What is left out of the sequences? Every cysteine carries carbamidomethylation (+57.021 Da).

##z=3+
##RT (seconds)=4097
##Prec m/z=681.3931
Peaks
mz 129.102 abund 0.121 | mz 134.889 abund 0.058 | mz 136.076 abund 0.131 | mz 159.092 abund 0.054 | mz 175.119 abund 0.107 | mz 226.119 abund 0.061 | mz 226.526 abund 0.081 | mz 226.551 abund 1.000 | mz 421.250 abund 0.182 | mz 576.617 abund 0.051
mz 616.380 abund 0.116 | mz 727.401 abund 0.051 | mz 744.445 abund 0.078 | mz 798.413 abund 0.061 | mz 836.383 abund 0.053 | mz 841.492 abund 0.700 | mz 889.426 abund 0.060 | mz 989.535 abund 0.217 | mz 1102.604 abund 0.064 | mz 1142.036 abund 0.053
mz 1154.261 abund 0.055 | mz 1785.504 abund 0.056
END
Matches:
1. YLKGEVGIELVPQGTLVAR (0.90)
PTMs: none
Elemental formula: C93H156N24O27
Monoisotopic mass: 2041.1572 Da
Error: +0.1 ppm
Neutral mass: 2041.157 Da
Fragment matches: 136.076 is immonium Y | 175.119 is y1+ | 226.119 is int(PQ) | 421.250 is y8++ | 616.380 is y6+ | 744.445 is y7+ | 841.492 is y8+ | 989.535 is b9+

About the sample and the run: Sample species: Fomitopsis pinicola. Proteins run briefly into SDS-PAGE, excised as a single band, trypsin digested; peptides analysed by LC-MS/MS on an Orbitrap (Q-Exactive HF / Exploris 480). The proteins were cleaved with trypsin. Instrument: Orbitrap Exploris 480.